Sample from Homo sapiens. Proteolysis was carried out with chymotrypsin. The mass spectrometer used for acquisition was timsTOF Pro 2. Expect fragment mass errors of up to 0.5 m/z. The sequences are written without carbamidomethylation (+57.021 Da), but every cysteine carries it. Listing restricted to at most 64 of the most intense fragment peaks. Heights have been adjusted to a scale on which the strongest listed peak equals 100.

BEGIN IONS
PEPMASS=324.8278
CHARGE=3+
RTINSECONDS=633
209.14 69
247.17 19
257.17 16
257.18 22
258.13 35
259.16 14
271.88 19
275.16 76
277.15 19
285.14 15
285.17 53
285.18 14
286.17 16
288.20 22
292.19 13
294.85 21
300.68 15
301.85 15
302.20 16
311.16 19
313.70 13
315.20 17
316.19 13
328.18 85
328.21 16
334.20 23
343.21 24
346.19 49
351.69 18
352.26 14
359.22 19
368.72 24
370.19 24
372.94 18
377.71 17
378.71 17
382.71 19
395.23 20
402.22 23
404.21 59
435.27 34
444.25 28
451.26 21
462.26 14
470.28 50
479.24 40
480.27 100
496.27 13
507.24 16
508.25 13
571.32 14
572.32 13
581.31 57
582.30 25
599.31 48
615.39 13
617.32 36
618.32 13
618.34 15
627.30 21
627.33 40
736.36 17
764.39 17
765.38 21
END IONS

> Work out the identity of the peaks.
y4 = 480.27; y5 +F = 627.33; y6 +H = 764.39; y6^2+ = 382.71; y7^2+ +H = 451.26; b2 +AH = 209.14; b3 +H = 346.19; b4^2+ +F = 247.17; b7^2+ +GKE = 404.21; y2-18 = 277.15; b3-18 = 328.18

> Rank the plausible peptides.
AHHFGKEF (99%)

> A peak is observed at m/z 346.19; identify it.
m/z 346.19 is assigned as b3, that is, the first 3 residues (AHH), charge 1+.

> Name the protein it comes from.
Hemoglobin subunit beta (HBB, P68871), residues 116 to 123.

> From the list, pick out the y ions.
y4, y5, y6 and y7.

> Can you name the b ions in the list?
b2, b3, b4 and b7.